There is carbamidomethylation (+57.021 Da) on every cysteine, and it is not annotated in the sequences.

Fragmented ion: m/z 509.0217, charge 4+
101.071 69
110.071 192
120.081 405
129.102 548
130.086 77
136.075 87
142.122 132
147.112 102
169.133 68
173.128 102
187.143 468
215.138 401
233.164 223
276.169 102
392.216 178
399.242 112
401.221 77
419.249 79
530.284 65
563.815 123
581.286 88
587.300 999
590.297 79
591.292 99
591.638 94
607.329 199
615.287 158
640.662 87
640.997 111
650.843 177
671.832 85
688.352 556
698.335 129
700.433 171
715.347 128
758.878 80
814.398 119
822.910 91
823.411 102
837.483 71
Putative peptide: LFKQDTSSSTTHLAQQLK
Assignment confidence: confident, 99%
Elemental formula: C88H145N25O30
Monoisotopic mass: 2032.0589 Da
Residues whose order the peaks leave open: D5-T6, S9-T11, L13-Q15, Q16-L17
Annotation: imm(Q) (101.071); imm(H) (110.071); imm(F) (120.081); y1-H2O (129.102); y1-NH3 (130.086); y1 (147.112); a2 (233.164); y7^2 (419.249); y10^2 (563.815); y16^3 (591.638); y11^2 (607.329); y17^3 (640.662); y17^3 isotope (640.997); y12^2 (650.843); y6 (700.433); b13-NH3^2 (715.347); y14^2 (758.878); b15-H2O^2 (814.398); y15^2 (822.910); b15^2 (823.411); y7 (837.483)

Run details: Organism(s): Homo sapiens. Protease used: trypsin. Fragmented using HCD.